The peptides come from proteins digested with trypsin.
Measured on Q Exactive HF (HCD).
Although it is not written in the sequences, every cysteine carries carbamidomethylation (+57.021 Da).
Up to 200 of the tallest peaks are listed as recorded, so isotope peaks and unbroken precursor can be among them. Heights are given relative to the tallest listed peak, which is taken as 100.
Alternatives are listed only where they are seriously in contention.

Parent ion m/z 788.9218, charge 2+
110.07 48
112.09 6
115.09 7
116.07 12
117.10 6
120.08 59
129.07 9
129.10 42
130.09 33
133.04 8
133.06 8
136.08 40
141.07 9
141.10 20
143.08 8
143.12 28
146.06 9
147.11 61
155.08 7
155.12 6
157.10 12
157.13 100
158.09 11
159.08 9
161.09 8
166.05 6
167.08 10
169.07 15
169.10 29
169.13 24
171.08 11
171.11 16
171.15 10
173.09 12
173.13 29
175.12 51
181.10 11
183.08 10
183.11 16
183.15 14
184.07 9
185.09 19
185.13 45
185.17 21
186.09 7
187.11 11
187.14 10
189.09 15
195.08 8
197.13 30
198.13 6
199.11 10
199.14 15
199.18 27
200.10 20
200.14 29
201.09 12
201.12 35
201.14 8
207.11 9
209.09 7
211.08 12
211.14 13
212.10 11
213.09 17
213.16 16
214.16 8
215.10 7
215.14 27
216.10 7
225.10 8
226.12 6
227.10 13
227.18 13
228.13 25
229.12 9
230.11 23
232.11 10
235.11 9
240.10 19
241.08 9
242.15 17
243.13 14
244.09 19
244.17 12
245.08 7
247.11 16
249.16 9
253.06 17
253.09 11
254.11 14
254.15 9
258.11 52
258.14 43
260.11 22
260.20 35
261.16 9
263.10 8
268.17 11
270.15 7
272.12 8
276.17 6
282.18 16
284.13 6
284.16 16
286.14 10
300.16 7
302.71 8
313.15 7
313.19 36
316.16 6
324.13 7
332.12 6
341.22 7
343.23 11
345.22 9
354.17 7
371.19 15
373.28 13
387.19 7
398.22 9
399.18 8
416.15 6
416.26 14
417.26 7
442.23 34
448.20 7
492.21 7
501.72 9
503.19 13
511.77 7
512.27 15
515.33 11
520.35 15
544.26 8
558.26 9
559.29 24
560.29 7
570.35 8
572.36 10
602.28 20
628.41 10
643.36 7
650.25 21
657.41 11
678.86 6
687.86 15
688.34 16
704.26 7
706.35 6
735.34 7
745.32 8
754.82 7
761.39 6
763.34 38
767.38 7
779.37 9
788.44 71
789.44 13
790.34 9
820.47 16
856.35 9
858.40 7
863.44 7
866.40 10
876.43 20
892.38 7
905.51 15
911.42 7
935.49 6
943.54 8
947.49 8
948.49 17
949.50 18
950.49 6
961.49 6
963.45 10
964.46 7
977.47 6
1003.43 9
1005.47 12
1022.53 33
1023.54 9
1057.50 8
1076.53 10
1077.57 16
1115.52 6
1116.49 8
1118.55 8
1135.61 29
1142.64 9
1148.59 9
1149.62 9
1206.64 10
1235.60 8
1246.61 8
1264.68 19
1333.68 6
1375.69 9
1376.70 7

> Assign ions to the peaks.
m/z 110.07: immonium H
m/z 120.08: immonium F
m/z 129.10: y1-18
m/z 130.09: y1-17
m/z 136.08: immonium Y
m/z 147.11: y1
m/z 157.13: a2
m/z 185.13: b2
m/z 260.20: y2
m/z 313.19: b3
m/z 371.19: internal IQE
m/z 373.28: y3
m/z 398.22: internal HFL
m/z 442.23: b4
m/z 448.20: internal YHF
m/z 503.19: internal SDYH
m/z 511.77: y8(2+)
m/z 520.35: y4
m/z 657.41: y5
m/z 687.86: y11-18(2+)
m/z 688.34: y11-17(2+)
m/z 820.47: y6
m/z 1022.53: y8
m/z 1057.50: b9
m/z 1135.61: y9
m/z 1375.69: y11-17
m/z 1376.70: y11-17 M+1

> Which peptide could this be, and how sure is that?
AIQEISDYHFLIK
Chance of being right: 99%

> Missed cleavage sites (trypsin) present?
Zero missed sites.

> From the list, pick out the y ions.
y1, y2, y3, y4, y5, y6, y8 and y9.

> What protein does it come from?
UDP-glucuronosyltransferase (ugt-49, Q17399, Caenorhabditis elegans), residues 314 to 326.